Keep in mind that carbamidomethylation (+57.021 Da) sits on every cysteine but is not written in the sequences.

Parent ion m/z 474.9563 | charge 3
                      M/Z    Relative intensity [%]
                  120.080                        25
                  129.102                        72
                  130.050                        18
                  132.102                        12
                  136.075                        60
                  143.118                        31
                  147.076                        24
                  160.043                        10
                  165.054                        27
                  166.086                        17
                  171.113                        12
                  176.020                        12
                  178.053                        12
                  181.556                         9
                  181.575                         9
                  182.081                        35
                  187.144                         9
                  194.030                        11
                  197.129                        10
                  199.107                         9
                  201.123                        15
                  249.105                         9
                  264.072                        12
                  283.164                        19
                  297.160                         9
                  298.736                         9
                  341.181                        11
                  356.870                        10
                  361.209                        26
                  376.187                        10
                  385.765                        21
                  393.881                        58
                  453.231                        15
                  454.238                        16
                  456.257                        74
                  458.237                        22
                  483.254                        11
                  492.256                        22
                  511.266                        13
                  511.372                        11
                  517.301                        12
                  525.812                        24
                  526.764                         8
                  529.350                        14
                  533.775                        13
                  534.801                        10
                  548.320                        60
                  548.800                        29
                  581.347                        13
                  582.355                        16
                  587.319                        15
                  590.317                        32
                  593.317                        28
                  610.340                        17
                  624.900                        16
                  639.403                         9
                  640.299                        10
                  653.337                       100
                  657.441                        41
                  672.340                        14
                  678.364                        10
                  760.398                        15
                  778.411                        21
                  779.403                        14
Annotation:
- b6+, 653.337
- y5+, 657.441
- y1+, 147.076
- b9++, 525.812
- y6++, 385.765
- y1-NH3+, 130.050
- b10++, 582.355
- y4+, 529.350
- b9-NH3++, 517.301
- int(IKRI), 511.372
Candidate peptides:
  GPRINDIKRIIQ - 99%
Mods: none
Formula: C62H111N21O17
Calculated mass: 1421.8467 Da
Precursor error: +0.3 ppm
Intensity explained: 21%
Bond coverage: 6 of 11
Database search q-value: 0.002
Precursor neutral mass: 1421.847 Da

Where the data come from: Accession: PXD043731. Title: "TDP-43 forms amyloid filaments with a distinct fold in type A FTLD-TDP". The sample is from Homo sapiens. Enzyme: chymotrypsin. For these measurements the instrument was Orbitrap Eclipse and fragmentation was done by HCD.